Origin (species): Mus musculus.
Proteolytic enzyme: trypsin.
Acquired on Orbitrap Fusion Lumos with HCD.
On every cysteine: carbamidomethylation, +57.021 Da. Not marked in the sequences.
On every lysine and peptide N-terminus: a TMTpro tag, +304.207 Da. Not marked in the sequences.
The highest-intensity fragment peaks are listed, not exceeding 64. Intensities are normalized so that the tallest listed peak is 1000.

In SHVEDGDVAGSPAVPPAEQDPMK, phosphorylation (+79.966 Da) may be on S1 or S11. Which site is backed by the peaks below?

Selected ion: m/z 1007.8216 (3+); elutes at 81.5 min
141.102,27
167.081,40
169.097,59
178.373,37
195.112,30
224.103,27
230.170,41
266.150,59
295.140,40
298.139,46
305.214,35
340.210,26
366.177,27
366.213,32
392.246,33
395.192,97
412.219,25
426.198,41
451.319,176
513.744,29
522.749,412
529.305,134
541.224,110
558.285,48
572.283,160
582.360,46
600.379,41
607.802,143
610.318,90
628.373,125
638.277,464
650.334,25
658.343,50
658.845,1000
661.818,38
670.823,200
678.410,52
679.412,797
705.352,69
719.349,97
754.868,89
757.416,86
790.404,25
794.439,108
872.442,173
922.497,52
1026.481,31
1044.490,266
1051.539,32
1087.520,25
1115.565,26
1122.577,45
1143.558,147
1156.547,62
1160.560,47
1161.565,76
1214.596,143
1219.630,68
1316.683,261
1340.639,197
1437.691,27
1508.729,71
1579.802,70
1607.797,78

site: S11 | peptide: SHVEDGDVAGS(ph)PAVPPAEQDPMK. S11 accounts for b7++ at 522.749, b5 at 872.442 and b7 at 1044.490, which S1 cannot do.

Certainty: very strong, 99%
Matched peaks: 141.102: internal PA-CO | 169.097: internal PA | 195.112: internal PP | 266.150: internal PPA | 298.139: internal PAE | 305.214: cleaved tag | 340.210: y3++ | 366.177: internal HVE | 392.246: b1 | 395.192: internal PPAE | 426.198: internal PAEQ | 451.319: y1 | 513.744: b7-H2O++ | 522.749: b7++ | 529.305: b2 | 541.224: internal PAEQD | 572.283: b8++ | 582.360: y2 | 600.379: a3 | 607.802: b9++ | 610.318: y8++ | 628.373: b3 | 638.277: internal PPAEQD | 650.334: y9-NH3++ | 658.845: y9++ | 670.823: b11-H3PO4++ | 679.412: y3 | 719.349: b12-H3PO4++ | 754.868: b13-H3PO4++ | 757.416: b4 | 794.439: y4 | 872.442: b5 | 922.497: y5 | 1026.481: b7-H2O | 1044.490: b7 | 1051.539: y6 | 1115.565: a8 | 1122.577: y7 | 1143.558: b8 | 1214.596: b9 | 1219.630: y8 | 1316.683: y9 | 1340.639: b11-H3PO4 | 1437.691: b12-H3PO4 | 1508.729: b13-H3PO4 | 1607.797: b14-H3PO4